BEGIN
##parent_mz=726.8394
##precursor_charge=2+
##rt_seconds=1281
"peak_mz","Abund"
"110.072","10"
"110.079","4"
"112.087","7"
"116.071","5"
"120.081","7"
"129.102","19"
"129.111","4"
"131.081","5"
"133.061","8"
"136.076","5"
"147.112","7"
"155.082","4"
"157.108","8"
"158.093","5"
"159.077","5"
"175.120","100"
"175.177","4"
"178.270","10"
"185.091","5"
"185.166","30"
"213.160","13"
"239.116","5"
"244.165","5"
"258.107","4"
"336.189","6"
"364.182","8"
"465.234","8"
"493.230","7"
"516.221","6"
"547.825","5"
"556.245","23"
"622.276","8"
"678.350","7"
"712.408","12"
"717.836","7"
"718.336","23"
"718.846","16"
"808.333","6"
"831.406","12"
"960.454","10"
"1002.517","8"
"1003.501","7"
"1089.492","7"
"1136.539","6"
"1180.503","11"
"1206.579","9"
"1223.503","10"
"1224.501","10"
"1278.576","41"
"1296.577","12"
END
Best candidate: VIEEEWQQVDR with a sodium ion in place of a proton (+21.982 Da) (unlocalised) (strong)
Species: Homo sapiens
Fragment annotation: immonium R-NH3 (112.09), y1-H2O (157.11), y1-NH3 (158.09), y1 (175.12), a2 (185.17), b2 (213.16), a3 (336.19), b3 (364.18), a4 (465.23), b4 (493.23), b5 (622.28), p-H2O++ (717.84), p-NH3++ (718.34), y6 (831.41), y7 (960.45), y8 (1089.49), y9-NH3 (1223.50), y9-NH3 iso1 (1224.50), b10 (1278.58)

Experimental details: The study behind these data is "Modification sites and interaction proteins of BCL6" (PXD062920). Organism: Homo sapiens. Sample details: material: BCL6 immunocomplex gel band; extract: BCL6 immunoprecipitation, in-gel trypsin digest; treatment: bait: BCL6. Digestion of the proteins employed trypsin. MS2 spectra: HCD, acquired on Orbitrap Fusion Lumos.